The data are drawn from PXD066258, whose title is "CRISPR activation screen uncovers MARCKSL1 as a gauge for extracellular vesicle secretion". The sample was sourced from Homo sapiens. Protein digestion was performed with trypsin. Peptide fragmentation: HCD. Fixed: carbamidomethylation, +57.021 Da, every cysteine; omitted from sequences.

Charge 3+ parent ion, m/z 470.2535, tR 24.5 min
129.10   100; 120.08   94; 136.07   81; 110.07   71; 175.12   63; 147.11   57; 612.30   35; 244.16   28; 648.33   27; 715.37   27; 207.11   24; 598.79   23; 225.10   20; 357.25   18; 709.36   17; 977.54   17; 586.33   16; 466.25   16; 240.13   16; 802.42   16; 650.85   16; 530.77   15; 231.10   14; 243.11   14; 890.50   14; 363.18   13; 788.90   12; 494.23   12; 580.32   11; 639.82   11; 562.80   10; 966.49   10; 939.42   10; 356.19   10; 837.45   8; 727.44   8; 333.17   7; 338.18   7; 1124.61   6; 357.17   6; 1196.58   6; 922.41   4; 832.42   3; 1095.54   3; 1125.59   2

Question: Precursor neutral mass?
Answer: 1407.739 Da, which is the difference m/z − 1.00728 multiplied by 3.

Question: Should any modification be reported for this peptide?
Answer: No modification to report.

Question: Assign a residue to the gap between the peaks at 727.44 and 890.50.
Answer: The observed gap, 163.06, agrees with the residue mass of tyrosine (Y), 163.06.

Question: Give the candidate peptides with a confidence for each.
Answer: LGNFSYQKNPLK - 0.99

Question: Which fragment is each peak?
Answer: 129.10 = y1-H2O, 120.08 = imm(F), 136.07 = imm(Y), 147.11 = y1, 648.33 = y11++, 357.25 = y3, 977.54 = y8, 890.50 = y7, 639.82 = y11-NH3++, 562.80 = y9++, 727.44 = y6, 1124.61 = y9